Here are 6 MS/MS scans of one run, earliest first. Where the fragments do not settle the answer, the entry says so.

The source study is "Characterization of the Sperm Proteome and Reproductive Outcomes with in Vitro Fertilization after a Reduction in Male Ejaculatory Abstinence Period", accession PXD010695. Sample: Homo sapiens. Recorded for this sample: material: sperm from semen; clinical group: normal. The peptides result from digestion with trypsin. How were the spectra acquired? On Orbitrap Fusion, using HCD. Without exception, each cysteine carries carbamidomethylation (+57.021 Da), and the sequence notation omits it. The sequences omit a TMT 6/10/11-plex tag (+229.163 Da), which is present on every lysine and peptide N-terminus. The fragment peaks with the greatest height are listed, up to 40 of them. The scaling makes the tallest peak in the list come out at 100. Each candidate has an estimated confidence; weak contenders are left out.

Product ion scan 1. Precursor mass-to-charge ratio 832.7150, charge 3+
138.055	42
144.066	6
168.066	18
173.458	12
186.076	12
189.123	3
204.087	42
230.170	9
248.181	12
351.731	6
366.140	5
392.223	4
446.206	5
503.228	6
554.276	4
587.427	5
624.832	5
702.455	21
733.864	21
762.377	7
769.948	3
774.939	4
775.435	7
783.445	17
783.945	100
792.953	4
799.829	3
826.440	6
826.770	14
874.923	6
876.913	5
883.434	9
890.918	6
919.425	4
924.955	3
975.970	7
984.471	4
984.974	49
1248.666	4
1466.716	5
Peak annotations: no ion series assigned
Assignment: unassigned

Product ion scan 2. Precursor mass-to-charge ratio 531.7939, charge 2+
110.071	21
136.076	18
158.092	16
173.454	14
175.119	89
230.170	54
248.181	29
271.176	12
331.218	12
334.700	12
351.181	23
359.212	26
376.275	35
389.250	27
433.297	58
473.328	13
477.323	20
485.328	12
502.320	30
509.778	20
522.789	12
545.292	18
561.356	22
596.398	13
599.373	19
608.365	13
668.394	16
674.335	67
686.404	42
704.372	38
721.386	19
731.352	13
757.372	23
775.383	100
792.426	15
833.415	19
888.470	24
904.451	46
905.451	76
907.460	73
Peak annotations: no ion series assigned
Assignment: none found

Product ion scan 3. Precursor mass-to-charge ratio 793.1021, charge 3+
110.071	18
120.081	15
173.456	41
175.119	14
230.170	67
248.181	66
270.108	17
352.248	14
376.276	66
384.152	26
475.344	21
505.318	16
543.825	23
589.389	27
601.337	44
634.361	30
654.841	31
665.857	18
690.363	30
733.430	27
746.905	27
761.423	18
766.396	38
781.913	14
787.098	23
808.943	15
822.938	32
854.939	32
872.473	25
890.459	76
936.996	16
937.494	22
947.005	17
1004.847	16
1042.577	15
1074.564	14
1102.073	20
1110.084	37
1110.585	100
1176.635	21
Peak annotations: no ion series assigned
Assignment: no peptide assigned

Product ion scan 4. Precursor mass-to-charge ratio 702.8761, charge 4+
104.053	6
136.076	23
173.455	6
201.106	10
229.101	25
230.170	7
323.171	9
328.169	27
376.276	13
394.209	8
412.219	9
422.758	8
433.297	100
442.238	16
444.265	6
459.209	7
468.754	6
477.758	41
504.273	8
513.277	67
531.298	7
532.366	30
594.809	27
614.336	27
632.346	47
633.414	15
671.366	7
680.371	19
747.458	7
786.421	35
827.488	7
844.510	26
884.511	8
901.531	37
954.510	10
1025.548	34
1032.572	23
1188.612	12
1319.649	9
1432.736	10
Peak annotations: no ion series assigned
Assignment: none found

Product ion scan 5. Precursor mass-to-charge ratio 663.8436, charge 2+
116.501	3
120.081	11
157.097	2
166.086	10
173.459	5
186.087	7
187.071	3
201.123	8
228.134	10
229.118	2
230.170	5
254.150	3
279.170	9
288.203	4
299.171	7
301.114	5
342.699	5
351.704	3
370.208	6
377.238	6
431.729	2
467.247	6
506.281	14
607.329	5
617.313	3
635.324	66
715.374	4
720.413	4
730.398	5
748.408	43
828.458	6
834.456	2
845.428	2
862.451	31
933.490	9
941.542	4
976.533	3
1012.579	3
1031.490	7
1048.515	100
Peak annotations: no ion series assigned
Assignment: no peptide assigned

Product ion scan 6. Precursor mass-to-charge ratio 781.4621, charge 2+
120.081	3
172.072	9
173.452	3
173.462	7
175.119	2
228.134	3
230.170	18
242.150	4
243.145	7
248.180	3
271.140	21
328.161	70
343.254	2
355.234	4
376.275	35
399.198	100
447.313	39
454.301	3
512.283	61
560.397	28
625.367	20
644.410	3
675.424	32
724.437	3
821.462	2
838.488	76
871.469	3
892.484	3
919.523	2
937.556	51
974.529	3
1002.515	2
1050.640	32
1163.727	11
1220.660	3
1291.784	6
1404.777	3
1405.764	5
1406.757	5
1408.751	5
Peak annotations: no ion series assigned
Assignment: not identified